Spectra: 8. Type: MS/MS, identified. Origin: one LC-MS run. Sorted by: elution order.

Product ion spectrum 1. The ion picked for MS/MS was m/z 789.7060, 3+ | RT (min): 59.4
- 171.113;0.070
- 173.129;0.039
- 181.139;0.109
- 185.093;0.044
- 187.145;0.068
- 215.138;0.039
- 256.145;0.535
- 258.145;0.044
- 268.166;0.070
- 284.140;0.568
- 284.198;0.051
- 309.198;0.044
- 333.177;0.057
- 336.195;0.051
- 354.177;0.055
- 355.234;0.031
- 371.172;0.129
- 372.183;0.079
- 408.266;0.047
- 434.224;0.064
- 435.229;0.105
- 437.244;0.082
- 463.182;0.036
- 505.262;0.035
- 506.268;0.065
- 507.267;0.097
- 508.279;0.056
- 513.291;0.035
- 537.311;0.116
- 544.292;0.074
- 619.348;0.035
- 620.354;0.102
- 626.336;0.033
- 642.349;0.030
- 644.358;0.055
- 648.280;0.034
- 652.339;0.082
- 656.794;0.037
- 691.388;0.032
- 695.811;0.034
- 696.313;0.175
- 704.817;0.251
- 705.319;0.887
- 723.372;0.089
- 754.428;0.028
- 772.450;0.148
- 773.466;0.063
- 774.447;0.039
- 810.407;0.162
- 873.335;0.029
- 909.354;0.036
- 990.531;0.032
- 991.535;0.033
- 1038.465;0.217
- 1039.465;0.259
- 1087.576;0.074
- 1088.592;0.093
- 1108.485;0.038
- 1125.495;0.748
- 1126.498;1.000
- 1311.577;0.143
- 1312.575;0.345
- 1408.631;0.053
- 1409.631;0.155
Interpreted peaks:
652.339,y12^2+
372.183,b2
1087.576,y10
544.292,y10^2+
354.177,b2-H2O
774.447,y7
991.535,y9 M+1
990.531,y9
First choice: EK[GG]PSYDTETDPSEGLMNVLK [0.90]
Monoisotopic mass: 2366.0948 Da; Intensity explained: 6%; Protein: Calcyclin-binding protein (CACYBP, Q9HB71)

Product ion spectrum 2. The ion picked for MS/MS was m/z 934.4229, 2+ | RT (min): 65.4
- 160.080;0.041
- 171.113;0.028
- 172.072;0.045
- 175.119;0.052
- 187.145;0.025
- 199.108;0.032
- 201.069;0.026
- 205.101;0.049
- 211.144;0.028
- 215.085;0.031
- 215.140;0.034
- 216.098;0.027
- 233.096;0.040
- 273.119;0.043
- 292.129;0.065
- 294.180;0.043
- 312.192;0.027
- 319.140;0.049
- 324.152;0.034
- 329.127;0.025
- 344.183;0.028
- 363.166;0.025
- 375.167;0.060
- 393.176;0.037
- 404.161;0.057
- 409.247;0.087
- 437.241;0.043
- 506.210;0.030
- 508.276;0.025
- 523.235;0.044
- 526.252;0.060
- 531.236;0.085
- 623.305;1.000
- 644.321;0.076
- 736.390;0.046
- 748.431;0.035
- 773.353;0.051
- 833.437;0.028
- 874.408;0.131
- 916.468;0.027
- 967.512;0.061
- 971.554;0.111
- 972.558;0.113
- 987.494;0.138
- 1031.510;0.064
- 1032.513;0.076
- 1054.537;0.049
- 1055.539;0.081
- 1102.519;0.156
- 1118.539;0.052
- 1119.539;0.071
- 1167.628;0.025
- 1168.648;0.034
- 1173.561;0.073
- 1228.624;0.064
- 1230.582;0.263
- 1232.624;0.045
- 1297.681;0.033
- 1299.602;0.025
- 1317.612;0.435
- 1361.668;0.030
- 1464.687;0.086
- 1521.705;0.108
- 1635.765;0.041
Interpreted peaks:
1317.612,y11
1230.582,y10
1102.519,y8
987.494,y7
874.408,y6
1521.705,y13
1464.687,y12
531.236,y3
644.321,y4
1173.561,y9
292.129,int. GFS
404.161,b4
175.119,y1
205.101,a2
319.140,int. NGF
273.119,int. TNG
233.096,b2
215.085,b2-H2O
344.183,int. LTE
216.098,int. SGA
329.127,b3-H2O
1299.602,y11-H2O
363.166,int. FSGA
First choice: MTNGFSGADLTEIC[+125.0477]QR [0.90]
Protein: Transitional endoplasmic reticulum ATPase (VCP, P55072)

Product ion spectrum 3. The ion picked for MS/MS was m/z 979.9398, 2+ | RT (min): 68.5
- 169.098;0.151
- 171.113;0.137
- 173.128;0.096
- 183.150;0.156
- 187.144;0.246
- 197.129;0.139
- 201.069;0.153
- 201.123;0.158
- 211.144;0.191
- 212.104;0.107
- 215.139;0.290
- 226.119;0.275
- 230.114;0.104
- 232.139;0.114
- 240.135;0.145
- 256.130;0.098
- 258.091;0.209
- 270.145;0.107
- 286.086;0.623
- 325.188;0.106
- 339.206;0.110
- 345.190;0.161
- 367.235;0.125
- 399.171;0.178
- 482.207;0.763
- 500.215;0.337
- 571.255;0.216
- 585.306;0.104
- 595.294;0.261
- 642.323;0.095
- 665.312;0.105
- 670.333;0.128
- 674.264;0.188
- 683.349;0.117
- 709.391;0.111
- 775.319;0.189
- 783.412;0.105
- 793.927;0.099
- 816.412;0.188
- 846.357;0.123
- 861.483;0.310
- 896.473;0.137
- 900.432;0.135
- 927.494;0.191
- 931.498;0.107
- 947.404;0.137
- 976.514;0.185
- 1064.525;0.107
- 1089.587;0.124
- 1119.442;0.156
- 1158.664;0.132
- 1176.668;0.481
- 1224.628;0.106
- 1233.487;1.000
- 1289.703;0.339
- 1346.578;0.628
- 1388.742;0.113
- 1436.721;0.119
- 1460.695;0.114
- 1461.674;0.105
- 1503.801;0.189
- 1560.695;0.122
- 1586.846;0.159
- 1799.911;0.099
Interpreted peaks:
1233.487,y11
482.207,b4-H2O
1346.578,y12
286.086,b2
500.215,b4
215.139,int. IT
595.294,b5-H2O
187.144,int. IT-CO
258.091,a2
775.319,y5
674.264,y4
399.171,b3
201.123,y2-NH3
1119.442,y9
197.129,int. IT-H2O
947.404,y7
171.113,int. IG
846.357,y6
1560.695,y14
783.412,b7
First choice: GC[+125.0477]ITIIGGGDTATC[+125.0477]C[+125.0477]AK [0.90]
Protein: Phosphoglycerate kinase 1 (PGK1, P00558)

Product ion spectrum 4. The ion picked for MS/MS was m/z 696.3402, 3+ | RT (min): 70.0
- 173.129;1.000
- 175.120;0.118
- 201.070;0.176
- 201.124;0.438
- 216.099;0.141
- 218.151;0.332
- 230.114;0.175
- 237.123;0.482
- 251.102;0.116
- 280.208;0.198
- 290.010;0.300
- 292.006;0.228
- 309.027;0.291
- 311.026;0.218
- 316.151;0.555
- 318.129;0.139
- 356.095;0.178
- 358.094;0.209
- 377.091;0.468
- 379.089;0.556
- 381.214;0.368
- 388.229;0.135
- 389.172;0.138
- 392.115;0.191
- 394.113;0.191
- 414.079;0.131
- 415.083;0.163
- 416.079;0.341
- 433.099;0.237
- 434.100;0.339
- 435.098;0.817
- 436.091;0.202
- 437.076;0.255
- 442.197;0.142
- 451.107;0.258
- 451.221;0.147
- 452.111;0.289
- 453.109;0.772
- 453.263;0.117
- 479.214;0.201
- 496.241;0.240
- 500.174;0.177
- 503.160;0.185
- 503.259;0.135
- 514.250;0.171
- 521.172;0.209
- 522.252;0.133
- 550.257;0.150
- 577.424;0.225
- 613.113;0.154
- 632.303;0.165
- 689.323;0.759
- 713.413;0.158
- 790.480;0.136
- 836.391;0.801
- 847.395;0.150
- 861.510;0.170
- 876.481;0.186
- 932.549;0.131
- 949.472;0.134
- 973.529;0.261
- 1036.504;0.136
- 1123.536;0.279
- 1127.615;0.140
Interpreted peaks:
173.129,a2
836.391,y7
689.323,y6
201.124,b2
1123.536,y10
632.303,y5
847.395,b8-H2O
1036.504,y9
388.229,y3
503.259,y4
949.472,y8
175.120,y1
First choice: TVNTFSQSVSSLFGEDNVR [0.99]
Monoisotopic mass: 2085.9967 Da; Intensity explained: 25%; Protein: BRI3-binding protein (BRI3BP, Q8WY22)

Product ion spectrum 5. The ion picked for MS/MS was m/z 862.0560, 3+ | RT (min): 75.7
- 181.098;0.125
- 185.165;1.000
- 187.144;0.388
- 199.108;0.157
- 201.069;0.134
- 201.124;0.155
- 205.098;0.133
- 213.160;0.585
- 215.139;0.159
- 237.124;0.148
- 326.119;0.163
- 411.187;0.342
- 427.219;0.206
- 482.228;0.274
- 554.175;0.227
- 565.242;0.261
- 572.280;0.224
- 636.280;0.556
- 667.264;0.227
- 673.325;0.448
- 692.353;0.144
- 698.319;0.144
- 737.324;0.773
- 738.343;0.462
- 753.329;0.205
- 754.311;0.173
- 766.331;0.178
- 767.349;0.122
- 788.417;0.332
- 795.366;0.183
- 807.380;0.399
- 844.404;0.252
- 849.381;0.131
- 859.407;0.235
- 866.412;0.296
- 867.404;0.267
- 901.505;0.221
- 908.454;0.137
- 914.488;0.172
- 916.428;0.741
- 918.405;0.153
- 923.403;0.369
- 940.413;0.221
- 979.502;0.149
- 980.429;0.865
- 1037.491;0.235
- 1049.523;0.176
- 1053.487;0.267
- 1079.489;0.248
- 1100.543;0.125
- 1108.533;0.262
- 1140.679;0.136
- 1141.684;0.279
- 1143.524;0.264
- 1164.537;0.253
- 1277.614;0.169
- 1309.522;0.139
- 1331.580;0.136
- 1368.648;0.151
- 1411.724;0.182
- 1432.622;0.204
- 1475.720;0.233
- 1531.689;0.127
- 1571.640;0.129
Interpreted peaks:
185.165,a2
980.429,y8
737.324,y6
916.428,y8-CH4SO
213.160,b2
636.280,y5
673.325,y6-CH4SO
923.403,y7
1053.487,b8
565.242,y4
1079.489,y9-CH4SO
859.407,y7-CH4SO
554.175,int. PC[+125.0477]C[+125.0477]
667.264,int. PC[+125.0477]C[+125.0477]I
572.280,y5-CH4SO
1432.622,y12
766.331,int. PC[+125.0477]C[+125.0477]IV
1331.580,y11
1531.689,y13
First choice: LVSSPC[+125.0477]C[+125.0477]IVTSTYGWTANM[+15.9949]ER [0.90]
Protein: Heat shock protein HSP 90-beta (HSP90AB1, P08238)

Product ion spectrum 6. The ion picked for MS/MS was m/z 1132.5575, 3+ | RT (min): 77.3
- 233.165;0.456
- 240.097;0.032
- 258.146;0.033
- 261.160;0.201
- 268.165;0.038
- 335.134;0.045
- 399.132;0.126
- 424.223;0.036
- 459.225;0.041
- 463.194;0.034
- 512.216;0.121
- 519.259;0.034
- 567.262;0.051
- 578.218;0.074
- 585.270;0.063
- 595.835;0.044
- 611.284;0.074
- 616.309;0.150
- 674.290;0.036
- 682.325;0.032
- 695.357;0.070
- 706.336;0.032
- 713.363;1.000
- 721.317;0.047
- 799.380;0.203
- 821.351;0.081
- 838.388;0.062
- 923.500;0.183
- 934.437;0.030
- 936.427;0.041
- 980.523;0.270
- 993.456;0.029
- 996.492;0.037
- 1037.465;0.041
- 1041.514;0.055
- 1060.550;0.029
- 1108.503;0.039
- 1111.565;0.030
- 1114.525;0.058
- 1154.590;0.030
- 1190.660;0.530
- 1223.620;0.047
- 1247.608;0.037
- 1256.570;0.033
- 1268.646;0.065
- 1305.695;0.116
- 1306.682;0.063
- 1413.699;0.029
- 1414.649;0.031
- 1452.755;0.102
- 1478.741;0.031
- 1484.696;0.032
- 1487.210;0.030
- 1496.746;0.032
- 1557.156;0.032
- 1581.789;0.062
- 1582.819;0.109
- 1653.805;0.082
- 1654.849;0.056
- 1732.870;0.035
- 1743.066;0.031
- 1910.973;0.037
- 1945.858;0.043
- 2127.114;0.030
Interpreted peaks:
713.363,y6
1190.660,y11
233.165,a2
980.523,y9
261.160,b2
923.500,y8
616.309,y5
1305.695,y12
1452.755,y13
821.351,b7-NH3
695.357,y6-H2O
1581.789,y14
335.134,int. YGN
595.835,y11^2+
268.165,int. PLG
1910.973,y16
424.223,b3
463.194,int. YGNQ
519.259,y4
258.146,y2-H2O
934.437,b8-NH3
First choice: FIYGNQDLFATSQSK[GG]EFDPLGPLPPGWEK [0.90]
Monoisotopic mass: 3394.6510 Da; Intensity explained: 61%; Protein: E3 ubiquitin-protein ligase Itchy homolog (ITCH, Q96J02)

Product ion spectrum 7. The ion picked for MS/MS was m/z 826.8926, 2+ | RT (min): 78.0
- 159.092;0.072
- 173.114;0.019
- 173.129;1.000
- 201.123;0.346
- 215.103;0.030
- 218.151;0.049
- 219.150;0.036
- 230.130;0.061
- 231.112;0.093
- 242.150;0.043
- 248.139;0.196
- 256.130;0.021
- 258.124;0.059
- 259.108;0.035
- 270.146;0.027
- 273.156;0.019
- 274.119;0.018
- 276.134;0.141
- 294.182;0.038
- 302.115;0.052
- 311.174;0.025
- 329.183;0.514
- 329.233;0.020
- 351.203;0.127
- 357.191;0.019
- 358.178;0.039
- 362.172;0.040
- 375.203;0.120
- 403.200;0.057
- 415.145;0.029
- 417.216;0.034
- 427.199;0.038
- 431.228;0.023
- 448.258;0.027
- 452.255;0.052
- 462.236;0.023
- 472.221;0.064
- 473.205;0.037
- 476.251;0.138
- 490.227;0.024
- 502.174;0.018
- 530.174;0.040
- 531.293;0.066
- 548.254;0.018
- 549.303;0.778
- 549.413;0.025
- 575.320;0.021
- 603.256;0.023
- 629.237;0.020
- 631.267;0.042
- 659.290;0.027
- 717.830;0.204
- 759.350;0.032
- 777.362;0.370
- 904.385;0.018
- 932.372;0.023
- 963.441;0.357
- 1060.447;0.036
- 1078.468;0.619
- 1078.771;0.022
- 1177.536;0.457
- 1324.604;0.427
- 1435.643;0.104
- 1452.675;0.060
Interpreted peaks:
173.129,a2
549.303,y5
1078.468,y8
329.183,b3
1177.536,y9
1324.604,y10
777.362,y6
963.441,y7
201.123,b2
717.830,y11-H2O^2+
248.139,int. QF-CO
276.134,int. QF
476.251,b4
351.203,y3
375.203,int. QFV
1435.643,y11-NH3
159.092,imm. W
531.293,y5-H2O
1452.675,y11
403.200,int. PTGF
302.115,int. DW
452.255,y4
242.150,int. IQ
530.174,int. DWC[+125.0477]
362.172,int. FVD
294.182,y2
759.350,y6-H2O
215.103,int. VD
415.145,int. WC[+125.0477]
448.258,a4
311.174,b3-H2O
490.227,int. QFVD
575.320,b5
256.130,int. PTG
629.237,int. VDWC[+125.0477]
548.254,int. FVDW
274.119,int. DW-CO
First choice: SIQFVDWC[+125.0477]PTGFK [0.90]

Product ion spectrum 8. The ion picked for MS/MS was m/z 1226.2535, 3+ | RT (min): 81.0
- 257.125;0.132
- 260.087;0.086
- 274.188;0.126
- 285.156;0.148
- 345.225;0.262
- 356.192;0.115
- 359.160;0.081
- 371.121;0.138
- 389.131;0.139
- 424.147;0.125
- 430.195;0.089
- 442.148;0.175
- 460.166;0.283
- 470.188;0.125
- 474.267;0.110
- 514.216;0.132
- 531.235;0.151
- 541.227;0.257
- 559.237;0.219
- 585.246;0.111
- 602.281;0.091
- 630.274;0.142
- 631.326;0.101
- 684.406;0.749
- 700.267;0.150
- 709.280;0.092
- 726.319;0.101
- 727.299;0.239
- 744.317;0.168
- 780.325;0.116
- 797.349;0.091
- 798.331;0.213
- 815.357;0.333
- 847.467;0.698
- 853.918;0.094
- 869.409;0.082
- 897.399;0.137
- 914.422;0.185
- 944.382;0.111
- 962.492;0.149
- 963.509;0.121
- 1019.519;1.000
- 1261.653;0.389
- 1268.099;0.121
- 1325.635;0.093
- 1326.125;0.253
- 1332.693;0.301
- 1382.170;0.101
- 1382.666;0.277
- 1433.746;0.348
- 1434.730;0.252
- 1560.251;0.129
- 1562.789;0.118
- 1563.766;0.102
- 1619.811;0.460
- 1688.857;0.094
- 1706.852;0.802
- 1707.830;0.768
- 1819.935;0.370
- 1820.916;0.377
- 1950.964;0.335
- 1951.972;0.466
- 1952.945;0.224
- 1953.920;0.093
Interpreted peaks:
1019.519,y9
1706.852,y15
684.406,y6
847.467,y7
1951.972,y17 M+1
1619.811,y14
1261.653,y10
1819.935,y16
1433.746,y12
1950.964,y17
815.357,b9
1332.693,y11
460.166,b5
1382.666,y24^2+ M+1
345.225,y3
541.227,b6-H2O
727.299,b8-NH3
559.237,b6
798.331,b9-NH3
914.422,b10
744.317,b8
962.492,y8
285.156,int. VAN
630.274,b7
389.131,int. EGSD
897.399,b10-NH3
257.125,int. ANA
274.188,y2
1268.099,y22^2+
1562.789,y13
356.192,int. VANA
474.267,y4
631.326,y10^2+
1382.170,y24^2+
726.319,b8-H2O
853.918,y15^2+
602.281,a7
797.349,b9-H2O
260.087,int. GSD
359.160,int. GSDV
First choice: AEGSDVANAVLDGADC[+125.0477]IMLSGETAK[+114.0429]GDYPLEAVR [0.90]
Protein: Pyruvate kinase PKM (PKM, P14618)

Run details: The sample was taken from Homo sapiens. Conditions of this sample: strain: HAP1; material: cells; dose: 5 µM; time: 4 hours; extract: diGly (ubiquitin remnant) peptide enrichment. Digestion protease: trypsin. The instrument in this experiment was Q Exactive Plus; ions were fragmented by HCD.